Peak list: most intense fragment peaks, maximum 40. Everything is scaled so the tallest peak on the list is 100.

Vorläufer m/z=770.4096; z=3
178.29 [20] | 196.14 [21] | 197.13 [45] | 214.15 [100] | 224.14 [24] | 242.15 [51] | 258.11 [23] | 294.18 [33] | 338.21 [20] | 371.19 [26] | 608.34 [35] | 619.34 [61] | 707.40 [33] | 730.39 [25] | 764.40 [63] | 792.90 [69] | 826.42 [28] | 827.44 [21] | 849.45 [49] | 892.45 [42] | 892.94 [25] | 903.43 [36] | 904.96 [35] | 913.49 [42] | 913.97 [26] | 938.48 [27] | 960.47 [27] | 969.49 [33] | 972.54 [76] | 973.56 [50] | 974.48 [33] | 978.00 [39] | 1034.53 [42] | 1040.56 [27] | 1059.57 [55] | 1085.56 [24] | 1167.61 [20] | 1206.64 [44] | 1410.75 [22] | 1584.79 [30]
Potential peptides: {"QIIEQLSSGFFSPKQPDLFK": 0.99}
Modifications: none; Precursor mass error: -1.5 ppm; Bond coverage: 11 of 19; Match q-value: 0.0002; Observed mass: 2308.207 Da
Labelled peaks: {"a2": 214.15, "b2-H2O": 224.14, "b2": 242.15, "internal EQ": 258.11, "y2": 294.18, "b3-NH3": 338.21, "internal IEQ": 371.19, "y5": 619.34, "b6-H2O": 707.40, "y6-NH3": 730.39, "parent-H2O 3+": 764.40, "y14 2+": 792.90, "y15 2+": 849.45, "y16-NH3 2+": 904.96, "y16 2+": 913.49, "b9-H2O": 938.48, "y17-NH3 2+": 969.49, "y8": 972.54, "y17 2+": 978.00, "y18 2+": 1034.53, "y9": 1059.57, "b10-H2O": 1085.56, "y10": 1206.64, "y12": 1410.75, "y14": 1584.79}

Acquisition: Sample source (organism): Mus musculus. Cleaved with trypsin. Instrument: Orbitrap Fusion Lumos; fragmentation: HCD.